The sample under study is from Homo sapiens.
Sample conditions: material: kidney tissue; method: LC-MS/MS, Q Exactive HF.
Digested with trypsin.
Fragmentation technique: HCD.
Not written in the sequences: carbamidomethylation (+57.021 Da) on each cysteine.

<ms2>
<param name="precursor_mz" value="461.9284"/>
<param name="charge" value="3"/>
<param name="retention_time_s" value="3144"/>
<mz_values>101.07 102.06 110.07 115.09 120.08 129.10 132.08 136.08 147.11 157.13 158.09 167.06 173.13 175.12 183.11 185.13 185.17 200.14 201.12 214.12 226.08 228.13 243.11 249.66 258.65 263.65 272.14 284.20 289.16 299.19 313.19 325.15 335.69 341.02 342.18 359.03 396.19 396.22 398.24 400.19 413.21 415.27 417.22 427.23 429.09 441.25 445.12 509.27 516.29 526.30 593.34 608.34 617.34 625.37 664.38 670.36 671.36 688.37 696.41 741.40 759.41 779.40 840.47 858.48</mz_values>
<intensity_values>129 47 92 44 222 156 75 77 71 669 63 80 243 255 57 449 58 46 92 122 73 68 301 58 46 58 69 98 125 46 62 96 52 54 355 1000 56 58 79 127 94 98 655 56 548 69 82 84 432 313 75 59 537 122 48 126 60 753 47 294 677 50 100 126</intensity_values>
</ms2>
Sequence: ALVNQVAATVQNR (confidence 99%)
PTMs: none; Chemical formula: C58H102N20O19; Explained intensity: 69%; Cleavages seen: 11 of 12; Residues whose order the peaks leave open: A1-L2
Fragment matches:
  101.07 imm. Q
  157.13 a2
  158.09 y1-NH3
  173.13 int. TV-CO
  175.12 y1
  183.11 int. TV-H2O
  185.13 b2
  200.14 int. QV-CO
  201.12 int. TV
  214.12 int. VN
  228.13 int. QV
  243.11 int. NQ
  258.65 y4++
  272.14 y2-NH3
  284.20 b3
  289.16 y2
  335.69 y6-H2O++
  342.18 int. VNQ
  398.24 b4
  400.19 y3-NH3
  413.21 int. NQVA
  417.22 y3
  441.25 int. VNQV
  509.27 b5-NH3
  516.29 y4
  526.30 b5
  608.34 b6-NH3
  617.34 y5
  625.37 b6
  670.36 y6-H2O
  688.37 y6
  696.41 b7
  741.40 y7-H2O
  759.41 y7
  840.47 y8-H2O
  858.48 y8